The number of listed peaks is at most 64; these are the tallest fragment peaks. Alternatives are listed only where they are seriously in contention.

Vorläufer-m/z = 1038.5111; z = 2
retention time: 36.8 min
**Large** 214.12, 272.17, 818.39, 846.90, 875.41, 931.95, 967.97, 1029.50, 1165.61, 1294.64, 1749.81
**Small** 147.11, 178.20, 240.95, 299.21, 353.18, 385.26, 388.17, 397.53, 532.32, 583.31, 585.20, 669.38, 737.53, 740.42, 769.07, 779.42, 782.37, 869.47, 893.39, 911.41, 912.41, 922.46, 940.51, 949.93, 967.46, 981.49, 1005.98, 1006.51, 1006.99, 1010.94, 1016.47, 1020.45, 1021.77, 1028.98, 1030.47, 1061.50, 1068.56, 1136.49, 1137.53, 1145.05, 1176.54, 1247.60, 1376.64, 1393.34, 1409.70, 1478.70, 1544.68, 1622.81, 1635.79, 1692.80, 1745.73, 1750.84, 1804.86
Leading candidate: AAALGGPEDEPGAAEAHFLPR
P(correct): 99%
Could also be: n/a
Monoisotopic mass: 2075.0072 Da
Bonds covered: 16 of 20
Observed mass: 2075.008 Da
Residues the ladder does not order: P7-E8, G12-A13, P20-R21
Ions assigned: 272.17 (y2 +PR), 385.26 (y3 +L), 532.32 (y4 +F), 669.38 (y5 +H), 740.42 (y6 +A), 869.47 (y7 +E), 940.51 (y8 +A), 1068.56 (y10 +GA), 1165.61 (y11 +P), 583.31 (y11²⁺), 1294.64 (y12 +E), 1409.70 (y13 +D), 1635.79 (y15 +PE), 818.39 (y15²⁺), 1692.80 (y16 +G), 846.90 (y16²⁺), 1749.81 (y17 +G), 875.41 (y17²⁺), 931.95 (y18²⁺ +L), 967.46 (y19²⁺ +A), 214.12 (b3 +AAA), 782.37 (b9), 911.41 (b10 +E), 1544.68 (b17), 1804.86 (b19 +FL), 893.39 (b10-H2O), 1029.50 (precursor-H2O²⁺), 967.97 (y19²⁺ isotope)

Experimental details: The sample: run type: standard. Peptide fragmentation: HCD. Origin: chemical peptide synthesis.